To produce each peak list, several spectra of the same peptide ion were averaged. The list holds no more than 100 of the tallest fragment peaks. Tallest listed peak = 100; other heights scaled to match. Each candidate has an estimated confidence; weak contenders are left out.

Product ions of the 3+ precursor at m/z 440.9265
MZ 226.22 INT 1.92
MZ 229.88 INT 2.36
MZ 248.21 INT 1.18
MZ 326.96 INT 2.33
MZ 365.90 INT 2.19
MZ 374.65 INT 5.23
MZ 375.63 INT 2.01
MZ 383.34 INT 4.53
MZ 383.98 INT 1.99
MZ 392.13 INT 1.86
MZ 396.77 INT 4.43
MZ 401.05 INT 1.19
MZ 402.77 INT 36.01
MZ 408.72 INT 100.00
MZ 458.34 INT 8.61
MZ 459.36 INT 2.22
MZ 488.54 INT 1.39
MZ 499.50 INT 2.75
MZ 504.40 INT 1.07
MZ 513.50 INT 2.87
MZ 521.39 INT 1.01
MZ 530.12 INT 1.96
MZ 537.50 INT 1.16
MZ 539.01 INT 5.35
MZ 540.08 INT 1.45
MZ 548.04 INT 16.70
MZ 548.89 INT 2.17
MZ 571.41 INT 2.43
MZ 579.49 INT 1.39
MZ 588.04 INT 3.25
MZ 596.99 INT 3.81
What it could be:
* KPS(ph)KTKIPITK, 0.80
* KPSKT(ph)KIPITK, 0.20
Positional isomers that this scan does not fully resolve.
Ions assigned (first sequence): 326.96: b6-H3PO4++, 383.34: b7-H3PO4++, 408.72: precursor-H3PO4+++, 458.34: y4, 459.36: y4 isotope, 499.50: y9-H3PO4++, 539.01: b10-H3PO4++, 548.04: y10-H3PO4++, 571.41: y5, 596.99: y10++

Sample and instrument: The sample was prepared from Plasmodium falciparum. Peptides were fragmented with CID. Fragment masses are of low resolution, good to about 0.5 m/z.